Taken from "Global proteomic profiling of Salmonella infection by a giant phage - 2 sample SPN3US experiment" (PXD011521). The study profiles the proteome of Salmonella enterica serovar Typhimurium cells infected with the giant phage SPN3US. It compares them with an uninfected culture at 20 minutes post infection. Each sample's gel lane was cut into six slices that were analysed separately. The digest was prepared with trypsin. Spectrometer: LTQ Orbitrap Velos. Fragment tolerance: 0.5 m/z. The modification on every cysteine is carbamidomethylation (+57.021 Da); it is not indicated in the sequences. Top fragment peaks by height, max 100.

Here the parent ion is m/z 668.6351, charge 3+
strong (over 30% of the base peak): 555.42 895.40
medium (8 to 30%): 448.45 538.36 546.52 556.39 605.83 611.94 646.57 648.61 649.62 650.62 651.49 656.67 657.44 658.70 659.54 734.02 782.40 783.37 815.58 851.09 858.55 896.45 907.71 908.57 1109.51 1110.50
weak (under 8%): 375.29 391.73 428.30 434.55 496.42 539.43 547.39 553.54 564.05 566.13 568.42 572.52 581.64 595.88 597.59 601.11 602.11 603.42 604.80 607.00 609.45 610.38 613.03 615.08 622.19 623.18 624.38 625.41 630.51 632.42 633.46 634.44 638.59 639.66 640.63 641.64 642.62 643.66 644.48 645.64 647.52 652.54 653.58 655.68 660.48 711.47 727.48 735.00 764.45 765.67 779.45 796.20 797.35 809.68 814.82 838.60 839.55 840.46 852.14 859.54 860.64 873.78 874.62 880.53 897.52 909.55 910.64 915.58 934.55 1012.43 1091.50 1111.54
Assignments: 375.29 -> y3; 448.45 -> b8++; 538.36 -> y4; 555.42 -> y9++; 611.94 -> y10++; 711.47 -> b6; 734.02 -> b13++; 782.40 -> b7; 783.37 -> b7 isotope; 815.58 -> b14++; 851.09 -> b15++; 895.40 -> b8; 896.45 -> b8 isotope; 1012.43 -> y8; 1109.51 -> y9; 1110.50 -> y9 isotope
Interpretation: LHEEAMALPSEEEYAER
Conf.: firm
Elemental formula: C85H130N22O32S
Mass error: -5.4 ppm
Matched intensity: 36%
Bond coverage: 7 of 16